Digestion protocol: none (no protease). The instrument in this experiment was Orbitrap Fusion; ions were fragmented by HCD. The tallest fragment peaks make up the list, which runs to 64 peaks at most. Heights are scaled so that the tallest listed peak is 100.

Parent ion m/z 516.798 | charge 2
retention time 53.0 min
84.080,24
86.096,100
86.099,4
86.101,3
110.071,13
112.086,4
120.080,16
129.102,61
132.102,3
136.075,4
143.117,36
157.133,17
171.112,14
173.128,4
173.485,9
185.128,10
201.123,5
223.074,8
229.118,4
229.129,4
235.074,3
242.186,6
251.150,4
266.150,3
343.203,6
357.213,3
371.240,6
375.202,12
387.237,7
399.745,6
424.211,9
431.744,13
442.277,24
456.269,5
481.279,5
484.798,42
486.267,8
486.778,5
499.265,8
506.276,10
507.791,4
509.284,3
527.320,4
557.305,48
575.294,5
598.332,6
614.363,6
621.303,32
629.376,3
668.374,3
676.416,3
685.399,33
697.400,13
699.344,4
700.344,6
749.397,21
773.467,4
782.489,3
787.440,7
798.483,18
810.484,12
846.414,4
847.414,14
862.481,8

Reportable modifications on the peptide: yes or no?
Yes, oxidation on M7.

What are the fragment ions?
506.276 = y4 | 621.303 = y5 +D | 749.397 = y6 +K | 375.202 = y6²⁺ | 862.481 = y7 +L | 431.744 = y7²⁺ | 171.112 = b2 +GL | 527.320 = b5 +LKD | 787.440 = b7 +LM[Oxidation] | 229.129 = y2-NH3 | 442.277 = y4-CH4SO | 557.305 = y5-CH4SO | 685.399 = y6-CH4SO | 343.203 = y6-CH4SO²⁺ | 798.483 = y7-CH4SO | 399.745 = y7-CH4SO²⁺ | 143.117 = a2 | 484.798 = p-CH4SO²⁺ | 507.791 = p-H2O²⁺ | 357.213 = int(LKD) | 84.080 = Imm-K-NH3 | 86.096 = Imm-L/I | 112.086 = Imm-R-NH3

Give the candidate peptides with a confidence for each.
GLLKDLM[Oxidation]RA
Confidence in the match: 99%

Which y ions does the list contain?
y4, y5, y6 and y7.

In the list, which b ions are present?
b2, b5 and b7.